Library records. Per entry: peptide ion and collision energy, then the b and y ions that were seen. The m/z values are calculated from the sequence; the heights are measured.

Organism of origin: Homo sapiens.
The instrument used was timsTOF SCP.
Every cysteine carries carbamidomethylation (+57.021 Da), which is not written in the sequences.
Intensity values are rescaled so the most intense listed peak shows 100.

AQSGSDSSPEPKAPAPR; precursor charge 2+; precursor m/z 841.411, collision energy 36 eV
272.172 [100] "y2", 344.156 [85] "b4",
431.188 [59] "b5", 440.262 [38] "y4",
511.299 [80] "y5", 546.215 [38] "b6",
633.247 [52] "b7", 736.446 [74] "y7",
865.489 [50] "y8", 962.542 [17] "y9",
1049.574 [40] "y10"

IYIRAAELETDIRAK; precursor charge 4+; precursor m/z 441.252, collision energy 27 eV
244.171 [81] "y4 2+", 277.155 [53] "b2",
374.251 [21] "y3", 473.272 [100] "y8 2+",
487.335 [44] "y4", 602.362 [100] "y5",
703.410 [54] "y6", 817.457 [31] "b7",
832.452 [55] "y7", 930.541 [58] "b8",
945.536 [38] "y8"

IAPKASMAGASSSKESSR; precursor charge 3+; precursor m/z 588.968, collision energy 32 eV
262.151 [41] "y2", 347.180 [59] "y6 2+",
349.183 [52] "y3", 434.212 [67] "y8 2+",
449.744 [100] "b10 2+", 478.226 [39] "y4",
481.313 [94] "b5", 498.241 [34] "y10 2+",
533.760 [55] "y11 2+", 599.280 [52] "y12 2+",
606.321 [35] "y5", 642.796 [43] "y13 2+",
678.315 [48] "y14 2+", 693.353 [38] "y6",
742.362 [37] "y15 2+", 770.423 [22] "b8",
780.385 [27] "y7", 790.888 [60] "y16 2+",
867.417 [7] "y8", 898.482 [48] "b10",
938.454 [38] "y9", 1066.512 [30] "y11"

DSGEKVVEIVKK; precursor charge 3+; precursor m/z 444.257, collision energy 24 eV
275.208 [48] "y2", 374.276 [35] "y3",
471.821 [46] "y8 2+", 487.360 [39] "y4",
517.225 [17] "b5", 564.853 [100] "y10 2+",
608.369 [52] "y11 2+", 616.294 [21] "b6",
616.403 [21] "y5", 715.362 [18] "b7",
715.471 [11] "y6"

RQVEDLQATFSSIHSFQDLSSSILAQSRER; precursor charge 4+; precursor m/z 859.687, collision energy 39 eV
338.180 [64] "y5 2+", 371.198 [84] "b6 2+",
384.235 [39] "b3", 470.746 [100] "b8 2+",
521.270 [76] "b9 2+", 573.815 [59] "y10 2+",
594.804 [50] "b10 2+", 617.331 [25] "y11 2+",
628.305 [55] "b5", 638.320 [70] "b11 2+",
673.873 [59] "y12 2+", 681.836 [36] "b12 2+",
731.386 [70] "y13 2+", 741.389 [40] "b6",
746.390 [71] "y6", 795.416 [63] "y14 2+",
806.908 [50] "b14 2+", 850.424 [39] "b15 2+",
859.474 [58] "y7", 868.950 [58] "y15 2+",
869.448 [69] "b7", 912.466 [68] "y16 2+",
923.958 [52] "b16 2+", 940.485 [44] "b8",
980.995 [9] "y17 2+", 987.987 [9] "b17 2+",
1041.532 [12] "b9", 1275.633 [47] "b11",
1284.146 [40] "y23 2+"

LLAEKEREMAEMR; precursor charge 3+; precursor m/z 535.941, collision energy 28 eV
227.175 [8] "b2", 298.213 [9] "b3",
306.159 [26] "y2", 427.255 [1] "b4",
435.202 [8] "y3", 461.715 [10] "y7 2+",
506.239 [13] "y4", 526.237 [10] "y8 2+",
590.284 [21] "y9 2+", 637.280 [8] "y5",
650.832 [8] "b11 2+", 654.805 [27] "y10 2+",
684.393 [5] "b6", 690.324 [100] "y11 2+",
746.866 [32] "y12 2+", 766.322 [1] "y6",
1051.466 [1] "y8"

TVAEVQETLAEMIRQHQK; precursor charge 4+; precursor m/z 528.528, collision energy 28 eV
272.160 [60] "b3", 275.171 [44] "y2",
401.203 [51] "b4", 412.230 [47] "y3",
470.761 [71] "y7 2+", 535.282 [89] "y8 2+",
570.801 [56] "y9 2+", 627.343 [91] "y10 2+",
628.330 [36] "b6", 677.867 [100] "y11 2+",
696.390 [19] "y5", 742.388 [29] "y12 2+",
809.474 [21] "y6", 855.951 [51] "y14 2+",
940.515 [9] "y7"

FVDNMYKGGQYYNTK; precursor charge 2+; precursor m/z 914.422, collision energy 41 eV
247.144 [100] "b2", 362.171 [83] "b3",
362.203 [76] "y3", 476.214 [72] "b4",
525.267 [59] "y4", 607.254 [49] "b5",
688.330 [81] "y5", 873.410 [81] "y7",
930.432 [71] "y8", 1012.456 [32] "b9",
1140.514 [36] "b10", 1221.590 [13] "y10"

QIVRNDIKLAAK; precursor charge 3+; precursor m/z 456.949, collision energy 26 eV
218.150 [45] "y2", 265.687 [59] "y5 2+",
289.187 [45] "y3", 322.229 [66] "y6 2+",
402.271 [100] "y4", 436.764 [30] "y8 2+",
497.319 [24] "b4", 530.366 [36] "y5",
564.348 [47] "y10 2+", 611.362 [47] "b5",
611.867 [43] "b11 2+", 620.890 [57] "y11 2+",
643.450 [55] "y6", 726.389 [66] "b6",
967.568 [15] "b8"

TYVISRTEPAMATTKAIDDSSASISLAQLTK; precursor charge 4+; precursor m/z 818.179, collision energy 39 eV
265.118 [100] "b2", 337.216 [36] "y6 2+",
361.245 [73] "y3", 364.187 [26] "b3",
437.274 [8] "y8 2+", 475.751 [47] "b8 2+",
480.790 [59] "y9 2+", 489.303 [7] "y4",
516.308 [16] "y10 2+", 560.340 [53] "y5",
564.303 [41] "b5", 625.316 [7] "b11 2+",
660.834 [32] "b12 2+", 673.424 [53] "y6",
711.358 [29] "b13 2+", 760.456 [78] "y7",
821.452 [7] "b7", 861.448 [7] "b16 2+",
873.540 [78] "y8", 950.494 [18] "b8",
960.572 [38] "y9", 1118.584 [8] "b10",
1199.084 [57] "b23 2+"